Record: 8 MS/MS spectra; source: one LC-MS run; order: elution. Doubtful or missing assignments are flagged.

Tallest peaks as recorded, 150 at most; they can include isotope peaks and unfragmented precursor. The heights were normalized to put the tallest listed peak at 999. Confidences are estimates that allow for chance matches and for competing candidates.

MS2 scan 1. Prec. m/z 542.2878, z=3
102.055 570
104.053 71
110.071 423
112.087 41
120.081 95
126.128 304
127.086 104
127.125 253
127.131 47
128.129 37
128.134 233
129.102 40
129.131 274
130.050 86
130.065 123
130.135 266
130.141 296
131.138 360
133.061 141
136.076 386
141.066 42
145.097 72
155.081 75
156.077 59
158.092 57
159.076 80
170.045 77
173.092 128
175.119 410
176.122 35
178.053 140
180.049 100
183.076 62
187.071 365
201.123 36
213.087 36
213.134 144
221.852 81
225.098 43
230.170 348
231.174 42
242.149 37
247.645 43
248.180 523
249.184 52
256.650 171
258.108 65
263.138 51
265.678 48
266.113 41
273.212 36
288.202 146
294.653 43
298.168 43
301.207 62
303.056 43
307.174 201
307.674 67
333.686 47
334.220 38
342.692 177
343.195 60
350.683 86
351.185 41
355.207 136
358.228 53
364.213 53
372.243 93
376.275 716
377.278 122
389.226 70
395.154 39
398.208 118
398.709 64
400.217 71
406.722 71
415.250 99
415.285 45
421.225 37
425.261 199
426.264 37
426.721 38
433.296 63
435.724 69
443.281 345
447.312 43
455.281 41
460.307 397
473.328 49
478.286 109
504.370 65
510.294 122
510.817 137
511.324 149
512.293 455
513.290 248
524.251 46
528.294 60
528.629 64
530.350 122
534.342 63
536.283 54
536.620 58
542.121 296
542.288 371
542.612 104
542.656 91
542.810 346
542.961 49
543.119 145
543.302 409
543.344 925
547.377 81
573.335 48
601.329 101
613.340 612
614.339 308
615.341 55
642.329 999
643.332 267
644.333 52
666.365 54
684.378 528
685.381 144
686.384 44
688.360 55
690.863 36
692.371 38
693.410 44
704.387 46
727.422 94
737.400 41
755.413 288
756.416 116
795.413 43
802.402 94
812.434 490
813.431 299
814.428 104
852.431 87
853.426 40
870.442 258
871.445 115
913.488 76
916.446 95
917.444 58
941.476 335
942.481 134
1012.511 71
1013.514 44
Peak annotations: 175.119 y1 +R; 288.202 y2 +L; 425.261 y3 +H; 213.134 y3²⁺; 512.293 y4 +S; 256.650 y4²⁺; 613.340 y5 +T; 307.174 y5²⁺; 684.378 y6 +A; 342.692 y6²⁺; 870.442 y8 +GE; 435.724 y8²⁺; 513.290 b3 +[TMT6plex]-Q[Ammonia-loss]AT; 642.329 b4 +E; 755.413 b5 +L; 812.434 b6 +G; 941.476 b7 +E; 1012.511 b8 +A; 158.092 y1-NH3; 247.645 y4-H2O²⁺; 298.168 y5-H2O²⁺; 666.365 y6-H2O; 333.686 y6-H2O²⁺; 398.208 y7-H2O²⁺; 852.431 y8-H2O; 426.721 y8-H2O²⁺; 737.400 b5-H2O; 795.413 b6-NH3; 727.422 a5; 536.283 precursor-H2O³⁺; 542.288 precursor³⁺; 145.097 AT-CO internal; 155.081 AT-H2O internal; 159.076 GE-CO internal; 173.092 AT internal; 187.071 GE internal; 225.098 SH internal; 258.108 GEA internal; 102.055 imm E; 110.071 imm H; 112.087 imm R-NH3; 230.170 cleaved tag; 126.128 reporter ion; 127.125 reporter ion; 127.131 reporter ion; 128.129 reporter ion; 128.134 reporter ion; 129.131 reporter ion; 130.135 reporter ion; 130.141 reporter ion; 131.138 reporter ion; 176.122 y1+i; 231.174 cleaved tag+i; 307.674 y5²⁺+i; 343.195 y6²⁺+i; 398.709 y7-H2O²⁺+i; 426.264 y3+i; 536.620 precursor-H2O³⁺+i; 614.339 y5+i; 615.341 y5+2i; 643.332 b4+i; 644.333 b4+2i; 685.381 y6+i; 686.384 y6+2i; 756.416 b5+i; 813.431 b6+i; 814.428 b6+2i; 871.445 y8+i; 942.481 b7+i; 1013.514 b8+i
Matches: {"[TMT6plex]-Q[Ammonia-loss]ATELGEATSHLR": "35%", "none of these": "65%"}

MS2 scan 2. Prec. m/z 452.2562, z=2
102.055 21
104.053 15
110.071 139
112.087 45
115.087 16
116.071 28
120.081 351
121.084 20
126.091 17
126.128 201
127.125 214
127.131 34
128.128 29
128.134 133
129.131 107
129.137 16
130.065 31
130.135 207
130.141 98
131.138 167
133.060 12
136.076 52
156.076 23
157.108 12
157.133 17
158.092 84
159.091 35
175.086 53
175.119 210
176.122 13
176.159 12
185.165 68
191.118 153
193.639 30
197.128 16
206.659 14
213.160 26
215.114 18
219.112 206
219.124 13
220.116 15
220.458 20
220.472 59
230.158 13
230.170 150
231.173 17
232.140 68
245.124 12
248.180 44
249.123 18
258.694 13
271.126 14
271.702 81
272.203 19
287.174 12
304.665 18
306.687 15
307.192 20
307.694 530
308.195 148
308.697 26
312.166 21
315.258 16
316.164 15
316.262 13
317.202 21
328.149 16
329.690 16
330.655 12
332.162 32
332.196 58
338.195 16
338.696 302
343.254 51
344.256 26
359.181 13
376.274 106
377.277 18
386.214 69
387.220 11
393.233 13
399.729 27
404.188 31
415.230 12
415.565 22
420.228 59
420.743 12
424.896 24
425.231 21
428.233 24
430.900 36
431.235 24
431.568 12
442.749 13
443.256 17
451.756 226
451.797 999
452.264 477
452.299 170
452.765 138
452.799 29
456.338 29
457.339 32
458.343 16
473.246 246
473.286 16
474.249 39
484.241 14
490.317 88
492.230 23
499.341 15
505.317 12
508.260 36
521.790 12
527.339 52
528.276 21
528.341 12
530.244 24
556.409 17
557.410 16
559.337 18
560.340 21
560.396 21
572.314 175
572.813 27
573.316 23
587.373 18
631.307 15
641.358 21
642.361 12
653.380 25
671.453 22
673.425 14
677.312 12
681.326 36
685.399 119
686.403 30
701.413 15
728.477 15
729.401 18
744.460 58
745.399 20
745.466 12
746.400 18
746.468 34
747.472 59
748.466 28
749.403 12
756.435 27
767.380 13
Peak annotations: 175.119 y1 +R; 232.140 y2 +G; 386.214 y4 +GP; 473.246 y5 +S; 572.314 y6 +V; 685.399 y7 +L; 756.435 y8 +A; 219.112 b2 +FA; 332.196 b3 +L; 157.108 y1-H2O; 158.092 y1-NH3; 215.114 y2-NH3; 312.166 y3-NH3; 191.118 a2; 112.087 imm R-NH3; 120.081 imm F; 126.128 reporter ion; 127.125 reporter ion; 127.131 reporter ion; 128.128 reporter ion; 128.134 reporter ion; 129.131 reporter ion; 129.137 reporter ion; 130.135 reporter ion; 130.141 reporter ion; 131.138 reporter ion; 121.084 imm F+i; 176.122 y1+i; 220.116 b2+i; 387.220 y4+i; 474.249 y5+i; 573.316 y6+i; 686.403 y7+i
Matches: {"FALVSGPGR": "99%"}
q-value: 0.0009

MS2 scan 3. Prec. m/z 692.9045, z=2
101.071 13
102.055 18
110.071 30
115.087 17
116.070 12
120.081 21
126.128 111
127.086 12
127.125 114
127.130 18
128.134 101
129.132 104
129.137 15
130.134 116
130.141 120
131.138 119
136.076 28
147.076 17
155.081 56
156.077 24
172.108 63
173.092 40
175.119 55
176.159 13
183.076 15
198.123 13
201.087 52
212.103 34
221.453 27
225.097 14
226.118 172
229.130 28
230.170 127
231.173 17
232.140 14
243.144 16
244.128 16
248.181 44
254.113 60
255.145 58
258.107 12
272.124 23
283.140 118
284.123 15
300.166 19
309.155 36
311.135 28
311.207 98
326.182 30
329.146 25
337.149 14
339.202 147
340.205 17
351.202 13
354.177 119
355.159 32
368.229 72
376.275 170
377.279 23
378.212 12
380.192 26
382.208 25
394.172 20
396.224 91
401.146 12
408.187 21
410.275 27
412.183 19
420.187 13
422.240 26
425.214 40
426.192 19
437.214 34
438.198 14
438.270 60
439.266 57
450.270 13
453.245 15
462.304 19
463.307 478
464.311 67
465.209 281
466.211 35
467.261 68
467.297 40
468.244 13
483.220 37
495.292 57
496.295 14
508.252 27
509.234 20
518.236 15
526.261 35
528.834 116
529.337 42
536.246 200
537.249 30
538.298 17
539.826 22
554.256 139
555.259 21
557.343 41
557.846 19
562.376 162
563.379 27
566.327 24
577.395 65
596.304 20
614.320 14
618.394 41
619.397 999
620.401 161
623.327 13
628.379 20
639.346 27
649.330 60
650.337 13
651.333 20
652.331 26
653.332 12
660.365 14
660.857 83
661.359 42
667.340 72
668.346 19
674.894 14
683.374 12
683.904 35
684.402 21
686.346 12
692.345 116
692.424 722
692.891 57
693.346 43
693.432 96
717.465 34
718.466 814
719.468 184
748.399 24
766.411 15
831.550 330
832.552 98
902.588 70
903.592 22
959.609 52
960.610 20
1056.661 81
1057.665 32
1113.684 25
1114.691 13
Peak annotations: 376.275 y1 +K[TMT6plex]; 463.307 y2 +S; 562.376 y3 +V; 619.397 y4 +G; 718.466 y5 +V; 831.550 y6 +I; 902.588 y7 +A; 959.609 y8 +G; 1056.661 y9 +P; 528.834 y9²⁺; 1113.684 y10 +G; 557.343 y10²⁺; 628.379 y12²⁺ +AA; 201.087 b2 +EA; 272.124 b3 +A; 329.146 b4 +G; 483.220 b6 +PG; 554.256 b7 +A; 667.340 b8 +I; 766.411 b9 +V; 183.076 b2-H2O; 254.113 b3-H2O; 311.135 b4-H2O; 408.187 b5-H2O; 465.209 b6-H2O; 536.246 b7-H2O; 649.330 b8-H2O; 748.399 b9-H2O; 102.055 a1; 173.092 a2; 244.128 a3; 526.261 a7; 639.346 a8; 683.904 precursor-H2O²⁺; 127.086 GP-CO internal; 155.081 GP internal; 212.103 GPG internal; 226.118 AGP internal; 283.140 AGPG internal; 339.202 PGAI internal; 438.270 PGAIV internal; 495.292 PGAIVG internal; 230.170 cleaved tag; 126.128 reporter ion; 127.125 reporter ion; 127.130 reporter ion; 128.134 reporter ion; 129.132 reporter ion; 129.137 reporter ion; 130.134 reporter ion; 130.141 reporter ion; 131.138 reporter ion; 231.173 cleaved tag+i; 340.205 PGAI internal+i; 377.279 y1+i; 464.311 y2+i; 466.211 b6-H2O+i; 496.295 PGAIVG internal+i; 529.337 y9²⁺+i; 537.249 b7-H2O+i; 555.259 b7+i; 557.846 y10²⁺+i; 563.379 y3+i; 620.401 y4+i; 650.337 b8-H2O+i; 668.346 b8+i; 684.402 precursor-H2O²⁺+i; 719.468 y5+i; 832.552 y6+i; 903.592 y7+i; 960.610 y8+i; 1057.665 y9+i; 1114.691 y10+i
Matches: {"EAAGPGAIVGVSK[TMT6plex]": "99%"}
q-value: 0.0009

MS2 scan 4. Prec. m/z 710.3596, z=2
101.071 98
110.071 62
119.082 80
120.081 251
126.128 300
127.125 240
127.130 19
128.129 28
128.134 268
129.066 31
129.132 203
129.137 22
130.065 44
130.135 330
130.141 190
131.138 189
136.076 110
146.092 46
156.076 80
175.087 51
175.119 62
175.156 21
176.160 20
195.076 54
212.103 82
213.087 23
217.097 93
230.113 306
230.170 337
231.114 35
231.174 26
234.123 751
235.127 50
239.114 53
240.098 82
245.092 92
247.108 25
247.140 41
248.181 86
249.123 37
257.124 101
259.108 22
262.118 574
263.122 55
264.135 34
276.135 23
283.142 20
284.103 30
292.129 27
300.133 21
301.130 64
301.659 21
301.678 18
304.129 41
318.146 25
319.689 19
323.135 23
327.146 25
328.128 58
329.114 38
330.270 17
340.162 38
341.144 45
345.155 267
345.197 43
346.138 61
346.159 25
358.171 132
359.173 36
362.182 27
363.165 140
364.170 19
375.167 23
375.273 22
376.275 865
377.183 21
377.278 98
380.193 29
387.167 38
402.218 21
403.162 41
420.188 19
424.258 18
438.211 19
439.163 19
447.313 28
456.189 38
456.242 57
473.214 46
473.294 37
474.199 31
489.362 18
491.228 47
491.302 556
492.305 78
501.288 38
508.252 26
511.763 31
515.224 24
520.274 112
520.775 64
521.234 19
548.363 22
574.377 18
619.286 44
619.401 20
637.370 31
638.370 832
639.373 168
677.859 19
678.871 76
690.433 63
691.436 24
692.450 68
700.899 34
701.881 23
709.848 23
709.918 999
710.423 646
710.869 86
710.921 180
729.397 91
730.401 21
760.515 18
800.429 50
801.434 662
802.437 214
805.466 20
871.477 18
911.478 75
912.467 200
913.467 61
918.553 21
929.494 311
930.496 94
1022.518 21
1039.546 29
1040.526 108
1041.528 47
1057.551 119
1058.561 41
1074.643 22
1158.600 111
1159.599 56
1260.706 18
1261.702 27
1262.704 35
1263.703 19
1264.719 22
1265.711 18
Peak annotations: 376.275 y1 +K[TMT6plex]; 491.302 y2 +D; 638.370 y3 +F; 801.434 y4 +Y; 929.494 y5 +Q; 1057.551 y6 +Q; 1158.600 y7 +T; 262.118 b2 +NF; 363.165 b3 +T; 491.228 b4 +Q; 619.286 b5 +Q; 473.294 y2-H2O; 911.478 y5-H2O; 912.467 y5-NH3; 456.242 y5-H2O²⁺; 1039.546 y6-H2O; 1040.526 y6-NH3; 520.274 y6-H2O²⁺; 245.092 b2-NH3; 345.155 b3-H2O; 346.138 b3-NH3; 473.214 b4-H2O; 474.199 b4-NH3; 234.123 a2; 212.103 TQ-H2O internal; 230.113 TQ internal; 231.114 FT-H2O internal; 249.123 FT internal; 257.124 QQ internal; 264.135 QY-CO internal; 292.129 QY internal; 340.162 TQQ-H2O internal; 358.171 TQQ internal; 359.173 FTQ-H2O internal; 377.183 FTQ internal; 420.188 QQY internal; 521.234 TQQY internal; 101.071 imm Q; 120.081 imm F; 136.076 imm Y; 230.170 cleaved tag; 126.128 reporter ion; 127.125 reporter ion; 127.130 reporter ion; 128.129 reporter ion; 128.134 reporter ion; 129.132 reporter ion; 129.137 reporter ion; 130.135 reporter ion; 130.141 reporter ion; 131.138 reporter ion; 231.174 cleaved tag+i; 235.127 a2+i; 263.122 b2+i; 346.159 b3-H2O+i; 364.170 b3+i; 377.278 y1+i; 492.305 y2+i; 520.775 y6-H2O²⁺+i; 639.373 y3+i; 802.437 y4+i; 913.467 y5-NH3+i; 930.496 y5+i; 1041.528 y6-NH3+i; 1058.561 y6+i; 1159.599 y7+i
Matches: {"NFTQQYFDK[TMT6plex]": "99%"}
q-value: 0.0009

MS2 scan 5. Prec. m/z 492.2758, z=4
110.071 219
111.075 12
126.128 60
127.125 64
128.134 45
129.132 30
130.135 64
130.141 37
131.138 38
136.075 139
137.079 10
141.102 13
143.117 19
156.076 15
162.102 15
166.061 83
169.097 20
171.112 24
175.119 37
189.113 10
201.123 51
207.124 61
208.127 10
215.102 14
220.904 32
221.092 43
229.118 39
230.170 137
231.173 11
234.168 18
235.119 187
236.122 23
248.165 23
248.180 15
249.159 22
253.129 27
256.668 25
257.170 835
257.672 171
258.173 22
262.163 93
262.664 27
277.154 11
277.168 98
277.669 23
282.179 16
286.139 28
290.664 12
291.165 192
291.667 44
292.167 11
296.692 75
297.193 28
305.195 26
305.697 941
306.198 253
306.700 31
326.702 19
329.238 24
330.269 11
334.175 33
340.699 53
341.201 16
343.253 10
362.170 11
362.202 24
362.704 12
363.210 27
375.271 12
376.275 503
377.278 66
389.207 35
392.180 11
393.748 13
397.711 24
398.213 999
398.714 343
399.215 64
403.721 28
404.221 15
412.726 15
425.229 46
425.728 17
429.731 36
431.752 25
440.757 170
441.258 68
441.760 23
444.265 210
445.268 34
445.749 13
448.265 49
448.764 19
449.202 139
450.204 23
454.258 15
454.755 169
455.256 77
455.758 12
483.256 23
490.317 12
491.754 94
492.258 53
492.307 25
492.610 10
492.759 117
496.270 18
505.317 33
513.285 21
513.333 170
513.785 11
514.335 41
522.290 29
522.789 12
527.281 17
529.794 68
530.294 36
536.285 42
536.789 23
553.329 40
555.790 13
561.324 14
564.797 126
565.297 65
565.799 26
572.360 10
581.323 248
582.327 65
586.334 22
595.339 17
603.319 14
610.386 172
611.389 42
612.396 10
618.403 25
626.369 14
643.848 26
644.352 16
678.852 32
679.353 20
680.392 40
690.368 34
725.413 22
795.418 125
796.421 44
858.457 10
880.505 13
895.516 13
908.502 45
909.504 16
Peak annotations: 376.275 y1 +K[TMT6plex]; 513.333 y2 +H; 257.170 y2²⁺; 610.386 y3 +P; 305.697 y3²⁺; 725.413 y4 +D; 363.210 y4²⁺; 895.516 y6 +GI; 448.265 y6²⁺; 529.794 y7²⁺ +Y; 586.334 y8²⁺ +I; 643.848 y9²⁺ +D; 329.238 b1 +[TMT6plex]-V; 444.265 b2 +N[Deamidated]; 581.323 b3 +H; 291.165 b3²⁺; 680.392 b4 +V; 340.699 b4²⁺; 795.418 b5 +D; 398.213 b5²⁺; 908.502 b6 +I; 454.755 b6²⁺; 536.285 b7²⁺ +Y; 564.797 b8²⁺ +G; 678.852 b10²⁺ +ID; 389.207 b5-H2O²⁺; 445.749 b6-H2O²⁺; 527.281 b7-H2O²⁺; 555.790 b8-H2O²⁺; 553.329 a3; 880.505 a6; 143.117 GI-CO internal; 171.112 GI internal; 201.123 DI-CO internal; 207.124 PH-CO internal; 215.102 VD internal; 221.092 YG internal; 229.118 DI internal; 235.119 PH internal; 249.159 IY-CO internal; 277.154 IY internal; 286.139 GID internal; 334.175 IYG internal; 392.180 DIY internal; 449.202 DIYG internal; 110.071 imm H; 136.075 imm Y; 230.170 cleaved tag; 126.128 reporter ion; 127.125 reporter ion; 128.134 reporter ion; 129.132 reporter ion; 130.135 reporter ion; 130.141 reporter ion; 131.138 reporter ion; 111.075 imm H+i; 137.079 imm Y+i; 208.127 PH-CO internal+i; 231.173 cleaved tag+i; 236.122 PH internal+i; 257.672 y2²⁺+i; 258.173 y2²⁺+2i; 291.667 b3²⁺+i; 292.167 b3²⁺+2i; 306.198 y3²⁺+i; 306.700 y3²⁺+2i; 341.201 b4²⁺+i; 377.278 y1+i; 398.714 b5²⁺+i; 399.215 b5²⁺+2i; 445.268 b2+i; 448.764 y6²⁺+i; 450.204 DIYG internal+i; 455.256 b6²⁺+i; 455.758 b6²⁺+2i; 514.335 y2+i; 530.294 y7²⁺+i; 536.789 b7²⁺+i; 565.297 b8²⁺+i; 565.799 b8²⁺+2i; 582.327 b3+i; 611.389 y3+i; 612.396 y3+2i; 644.352 y9²⁺+i; 679.353 b10²⁺+i; 796.421 b5+i; 909.504 b6+i
Matches: {"[TMT6plex]-VN[Deamidated]HVDIYGIDPHK[TMT6plex]": "99%"}
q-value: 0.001

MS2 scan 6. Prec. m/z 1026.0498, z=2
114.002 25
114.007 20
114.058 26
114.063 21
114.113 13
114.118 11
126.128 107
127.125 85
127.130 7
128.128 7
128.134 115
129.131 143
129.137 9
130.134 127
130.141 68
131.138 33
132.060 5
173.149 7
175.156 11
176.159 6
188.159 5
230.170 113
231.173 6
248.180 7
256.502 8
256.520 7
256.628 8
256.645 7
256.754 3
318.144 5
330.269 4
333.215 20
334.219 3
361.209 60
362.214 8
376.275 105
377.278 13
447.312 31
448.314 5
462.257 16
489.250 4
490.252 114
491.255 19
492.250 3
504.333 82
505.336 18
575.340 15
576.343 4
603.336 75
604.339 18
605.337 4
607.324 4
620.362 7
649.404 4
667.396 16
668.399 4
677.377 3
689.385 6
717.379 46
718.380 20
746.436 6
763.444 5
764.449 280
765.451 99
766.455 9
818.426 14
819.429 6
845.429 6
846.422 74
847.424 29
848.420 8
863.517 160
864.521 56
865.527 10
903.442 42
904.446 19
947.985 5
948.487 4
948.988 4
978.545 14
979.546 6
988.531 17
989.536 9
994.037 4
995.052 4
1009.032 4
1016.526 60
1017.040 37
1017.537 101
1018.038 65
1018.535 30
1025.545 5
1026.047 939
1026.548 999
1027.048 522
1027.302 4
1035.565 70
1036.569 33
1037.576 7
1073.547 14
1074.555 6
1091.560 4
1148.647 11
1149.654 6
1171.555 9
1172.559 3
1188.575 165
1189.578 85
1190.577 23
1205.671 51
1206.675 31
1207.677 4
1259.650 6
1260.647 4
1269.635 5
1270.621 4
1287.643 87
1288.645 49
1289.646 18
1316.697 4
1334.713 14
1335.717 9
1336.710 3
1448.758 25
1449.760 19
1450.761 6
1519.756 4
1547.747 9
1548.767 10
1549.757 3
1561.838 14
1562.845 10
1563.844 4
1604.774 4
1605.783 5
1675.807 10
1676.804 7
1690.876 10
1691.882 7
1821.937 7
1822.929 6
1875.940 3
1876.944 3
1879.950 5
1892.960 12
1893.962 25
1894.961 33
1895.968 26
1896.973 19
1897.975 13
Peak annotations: 376.275 y1 +K[TMT6plex]; 447.312 y2 +A; 504.333 y3 +G; 667.396 y4 +Y; 764.449 y5 +P; 863.517 y6 +V; 978.545 y7 +D; 1035.565 y8 +G; 1148.647 y9 +I; 1205.671 y10 +G; 1334.713 y11 +E; 1448.758 y12 +N; 1561.838 y13 +I; 1690.876 y14 +E; 361.209 b1 +[TMT6plex]-M; 490.252 b2 +E; 603.336 b3 +I; 717.379 b4 +N; 846.422 b5 +E; 903.442 b6 +G; 1016.526 b7 +I; 1073.547 b8 +G; 1188.575 b9 +D; 1287.643 b10 +V; 1547.747 b12 +PY; 1604.774 b13 +G; 1675.807 b14 +A; 1316.697 y11-H2O; 1171.555 b9-NH3; 1269.635 b10-H2O; 1270.621 b10-NH3; 333.215 a1; 462.257 a2; 575.340 a3; 689.385 a4; 818.426 a5; 988.531 a7; 1259.650 a10; 1519.756 a12; 1017.537 precursor-NH3²⁺; 1026.047 precursor²⁺; 318.144 PYG internal; 230.170 cleaved tag; 126.128 reporter ion; 127.125 reporter ion; 127.130 reporter ion; 128.128 reporter ion; 128.134 reporter ion; 129.131 reporter ion; 129.137 reporter ion; 130.134 reporter ion; 130.141 reporter ion; 131.138 reporter ion; 231.173 cleaved tag+i; 334.219 a1+i; 362.214 b1+i; 377.278 y1+i; 448.314 y2+i; 491.255 b2+i; 505.336 y3+i; 576.343 a3+i; 604.339 b3+i; 605.337 b3+2i; 668.399 y4+i; 718.380 b4+i; 765.451 y5+i; 766.455 y5+2i; 819.429 a5+i; 847.424 b5+i; 848.420 b5+2i; 864.521 y6+i; 865.527 y6+2i; 904.446 b6+i; 979.546 y7+i; 989.536 a7+i; 1018.038 precursor-NH3²⁺+i; 1018.535 precursor-NH3²⁺+2i; 1026.548 precursor²⁺+i; 1027.048 precursor²⁺+2i; 1036.569 y8+i; 1037.576 y8+2i; 1074.555 b8+i; 1149.654 y9+i; 1172.559 b9-NH3+i; 1189.578 b9+i; 1190.577 b9+2i; 1206.675 y10+i; 1207.677 y10+2i; 1260.647 a10+i; 1288.645 b10+i; 1289.646 b10+2i; 1335.717 y11+i; 1336.710 y11+2i; 1449.760 y12+i; 1450.761 y12+2i; 1562.845 y13+i; 1563.844 y13+2i; 1605.783 b13+i; 1676.804 b14+i; 1691.882 y14+i
Matches: {"[TMT6plex]-MEINEGIGDVPYGAK[TMT6plex]": "99%"}
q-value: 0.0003; Peptide ends: one end was not made by the enzyme

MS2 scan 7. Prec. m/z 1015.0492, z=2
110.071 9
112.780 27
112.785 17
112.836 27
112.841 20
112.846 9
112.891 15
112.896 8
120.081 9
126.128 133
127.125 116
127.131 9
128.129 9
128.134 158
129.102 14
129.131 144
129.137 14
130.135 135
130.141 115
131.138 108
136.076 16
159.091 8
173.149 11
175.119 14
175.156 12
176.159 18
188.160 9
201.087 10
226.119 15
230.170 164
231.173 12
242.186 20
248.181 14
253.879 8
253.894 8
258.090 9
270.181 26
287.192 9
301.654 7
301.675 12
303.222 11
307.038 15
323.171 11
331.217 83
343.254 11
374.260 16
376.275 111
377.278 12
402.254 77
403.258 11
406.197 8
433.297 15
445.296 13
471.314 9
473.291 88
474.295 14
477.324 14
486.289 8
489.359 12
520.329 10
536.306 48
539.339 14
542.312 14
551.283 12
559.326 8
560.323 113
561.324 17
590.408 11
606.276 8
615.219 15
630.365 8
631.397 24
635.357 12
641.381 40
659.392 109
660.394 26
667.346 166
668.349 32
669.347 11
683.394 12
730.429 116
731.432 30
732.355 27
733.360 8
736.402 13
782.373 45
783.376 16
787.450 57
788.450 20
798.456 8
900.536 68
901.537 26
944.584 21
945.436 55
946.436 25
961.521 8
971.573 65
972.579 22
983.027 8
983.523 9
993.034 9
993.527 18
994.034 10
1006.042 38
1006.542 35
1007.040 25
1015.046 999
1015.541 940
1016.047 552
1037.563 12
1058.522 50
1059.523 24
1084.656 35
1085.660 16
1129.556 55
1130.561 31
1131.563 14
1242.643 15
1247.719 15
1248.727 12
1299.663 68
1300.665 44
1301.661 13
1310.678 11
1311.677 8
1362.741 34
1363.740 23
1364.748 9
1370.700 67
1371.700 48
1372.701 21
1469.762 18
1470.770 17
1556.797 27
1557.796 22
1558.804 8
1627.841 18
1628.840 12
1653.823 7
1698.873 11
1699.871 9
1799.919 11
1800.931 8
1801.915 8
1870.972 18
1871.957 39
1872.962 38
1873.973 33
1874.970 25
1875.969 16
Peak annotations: 376.275 y1 +K[TMT6plex]; 536.306 y2 +C[Carbamidomethyl]; 667.346 y3 +M; 782.373 y4 +D; 945.436 y5 +Y; 1058.522 y6 +L; 1129.556 y7 +A; 1242.643 y8 +L; 1299.663 y9 +G; 1370.700 y10 +A; 1469.762 y11 +V; 1556.797 y12 +S; 1627.841 y13 +A; 1698.873 y14 +A; 331.217 b1 +[TMT6plex]-T; 402.254 b2 +A; 473.291 b3 +A; 560.323 b4 +S; 659.392 b5 +V; 730.429 b6 +A; 787.450 b7 +G; 900.536 b8 +L; 971.573 b9 +A; 1084.656 b10 +L; 1247.719 b11 +Y; 1362.741 b12 +D; 1653.823 b14 +MC[Carbamidomethyl]; 542.312 b4-H2O; 641.381 b5-H2O; 303.222 a1; 374.260 a2; 445.296 a3; 631.397 a5; 1006.042 precursor-H2O²⁺; 1015.046 precursor²⁺; 136.076 imm Y; 230.170 cleaved tag; 126.128 reporter ion; 127.125 reporter ion; 127.131 reporter ion; 128.129 reporter ion; 128.134 reporter ion; 129.131 reporter ion; 129.137 reporter ion; 130.135 reporter ion; 130.141 reporter ion; 131.138 reporter ion; 231.173 cleaved tag+i; 377.278 y1+i; 403.258 b2+i; 474.295 b3+i; 561.324 b4+i; 660.394 b5+i; 668.349 y3+i; 669.347 y3+2i; 731.432 b6+i; 783.376 y4+i; 788.450 b7+i; 901.537 b8+i; 946.436 y5+i; 972.579 b9+i; 1006.542 precursor-H2O²⁺+i; 1007.040 precursor-H2O²⁺+2i; 1015.541 precursor²⁺+i; 1016.047 precursor²⁺+2i; 1059.523 y6+i; 1085.660 b10+i; 1130.561 y7+i; 1131.563 y7+2i; 1248.727 b11+i; 1300.665 y9+i; 1301.661 y9+2i; 1363.740 b12+i; 1364.748 b12+2i; 1371.700 y10+i; 1372.701 y10+2i; 1470.770 y11+i; 1557.796 y12+i; 1558.804 y12+2i; 1628.840 y13+i; 1699.871 y14+i
Matches: {"[TMT6plex]-TAASVAGLALYDMC[Carbamidomethyl]K[TMT6plex]": "99%"}
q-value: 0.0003; Peptide ends: one end was not made by the enzyme

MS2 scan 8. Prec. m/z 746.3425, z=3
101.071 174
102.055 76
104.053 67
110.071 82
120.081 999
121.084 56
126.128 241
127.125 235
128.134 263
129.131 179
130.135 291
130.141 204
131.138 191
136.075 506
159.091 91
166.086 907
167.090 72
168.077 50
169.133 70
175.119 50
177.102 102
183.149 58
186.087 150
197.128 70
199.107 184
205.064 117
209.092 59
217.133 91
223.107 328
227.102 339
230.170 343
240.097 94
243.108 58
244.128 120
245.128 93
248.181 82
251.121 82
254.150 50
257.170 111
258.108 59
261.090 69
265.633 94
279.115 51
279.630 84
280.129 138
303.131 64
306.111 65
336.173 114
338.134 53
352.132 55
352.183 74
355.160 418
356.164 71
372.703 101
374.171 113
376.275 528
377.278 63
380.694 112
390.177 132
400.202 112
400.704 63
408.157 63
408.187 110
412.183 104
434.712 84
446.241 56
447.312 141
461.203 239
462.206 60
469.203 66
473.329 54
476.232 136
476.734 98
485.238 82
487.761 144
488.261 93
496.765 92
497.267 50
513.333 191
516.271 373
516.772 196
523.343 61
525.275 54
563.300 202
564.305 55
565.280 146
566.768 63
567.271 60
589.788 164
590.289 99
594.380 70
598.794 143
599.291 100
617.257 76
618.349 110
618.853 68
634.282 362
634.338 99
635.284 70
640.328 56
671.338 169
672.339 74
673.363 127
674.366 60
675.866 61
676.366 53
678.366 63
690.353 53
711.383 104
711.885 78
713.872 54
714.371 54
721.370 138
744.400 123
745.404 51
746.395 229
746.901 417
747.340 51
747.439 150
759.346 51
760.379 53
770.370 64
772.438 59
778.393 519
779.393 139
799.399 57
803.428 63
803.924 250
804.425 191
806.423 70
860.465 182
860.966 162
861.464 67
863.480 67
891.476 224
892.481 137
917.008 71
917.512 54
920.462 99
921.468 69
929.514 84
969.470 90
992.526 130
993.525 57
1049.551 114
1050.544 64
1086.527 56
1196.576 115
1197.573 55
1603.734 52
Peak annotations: 166.086 y1 +F; 223.107 y2 +G; 280.129 y3 +G; 408.187 y4 +Q; 634.282 y6 +PE; 563.300 b3 +[TMT6plex]-AFD; 634.338 b4 +A; 721.370 b5 +S; 778.393 b6 +G; 891.476 b7 +L; 992.526 b8 +T; 1049.551 b9 +G; 1196.576 b10 +M[Oxidation]; 1603.734 b13 +FME; 390.177 y4-H2O; 617.257 y6-NH3; 760.379 b6-H2O; 863.480 a7; 243.108 QGG internal; 306.111 TGM[Oxidation] internal; 352.132 GM[Oxidation]F internal; 355.160 PEQ internal; 408.157 FME internal; 412.183 PEQG internal; 469.203 PEQGG internal; 101.071 imm Q; 102.055 imm E; 104.053 imm M; 120.081 imm F; 230.170 cleaved tag; 126.128 reporter ion; 127.125 reporter ion; 128.134 reporter ion; 129.131 reporter ion; 130.135 reporter ion; 130.141 reporter ion; 131.138 reporter ion; 121.084 imm F+i; 167.090 y1+i; 356.164 PEQ internal+i; 564.305 b3+i; 635.284 y6+i; 779.393 b6+i; 892.481 b7+i; 993.525 b8+i; 1197.573 b10+i
Matches: {"[TMT6plex]-AFDASGLTGM[Oxidation]FMEPEQGGF": "98%"}
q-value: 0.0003; Peptide ends: one end was not made by the enzyme

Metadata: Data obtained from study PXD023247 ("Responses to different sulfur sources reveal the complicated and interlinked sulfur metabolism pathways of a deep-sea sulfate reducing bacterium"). The sample under study is from Oceanidesulfovibrio marinus. Conditions of this sample: run type: fraction series; strain: CS1; material: cells. Digest: trypsin. The spectra come from Q Exactive Plus, and fragmentation was by HCD.